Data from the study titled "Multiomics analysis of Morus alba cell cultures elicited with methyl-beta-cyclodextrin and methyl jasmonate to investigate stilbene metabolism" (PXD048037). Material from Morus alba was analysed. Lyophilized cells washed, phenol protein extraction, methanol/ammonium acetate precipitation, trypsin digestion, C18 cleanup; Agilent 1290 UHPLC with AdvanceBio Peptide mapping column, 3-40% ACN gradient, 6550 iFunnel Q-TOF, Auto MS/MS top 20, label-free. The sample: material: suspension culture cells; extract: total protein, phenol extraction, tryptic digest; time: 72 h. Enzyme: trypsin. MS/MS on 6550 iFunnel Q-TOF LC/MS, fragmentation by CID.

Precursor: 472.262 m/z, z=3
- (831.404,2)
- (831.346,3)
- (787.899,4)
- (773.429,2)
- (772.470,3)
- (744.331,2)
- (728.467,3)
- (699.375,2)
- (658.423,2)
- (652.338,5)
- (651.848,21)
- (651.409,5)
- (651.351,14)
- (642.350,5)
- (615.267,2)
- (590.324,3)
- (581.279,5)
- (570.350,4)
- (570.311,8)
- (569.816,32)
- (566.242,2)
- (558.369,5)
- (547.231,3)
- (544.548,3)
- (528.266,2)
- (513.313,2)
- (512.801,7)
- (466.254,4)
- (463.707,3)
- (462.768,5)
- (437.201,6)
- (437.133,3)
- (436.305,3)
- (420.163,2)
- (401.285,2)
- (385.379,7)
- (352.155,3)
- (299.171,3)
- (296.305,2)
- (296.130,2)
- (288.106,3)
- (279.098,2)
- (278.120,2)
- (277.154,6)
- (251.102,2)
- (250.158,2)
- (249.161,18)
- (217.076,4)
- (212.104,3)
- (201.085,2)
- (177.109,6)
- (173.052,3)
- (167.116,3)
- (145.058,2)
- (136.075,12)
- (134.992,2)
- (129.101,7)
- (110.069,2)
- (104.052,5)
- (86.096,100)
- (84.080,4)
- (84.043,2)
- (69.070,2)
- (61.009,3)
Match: IYDASHAVLNALK
Probability: 0.90
Could also be: none
Mods: none; Chemical formula: C64H103N17O19; Theoretical neutral mass: 1413.7616 Da; Share of listed intensity explained: 59%; Bonds covered: 4 of 12; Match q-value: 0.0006; From protein: glucan endo-1,3-beta-D-glucosidase (V5XWU1); Order taken from the database: D3-H6, A7-V8, L9-K13
Fragment annotation: 86.096: imm. L/I, 569.816: y11++, 651.848: y12++ isotope, 249.161: a2, 651.351: y12++, 136.075: imm. Y, 277.154: b2, 642.350: y12-H2O++, 558.369: y5, 84.080: imm. K-NH3, 466.254: prec-H2O+++, 728.467: y7, 299.171: internal LNA, 110.069: imm. H, 279.098: internal YD, 251.102: internal YD-CO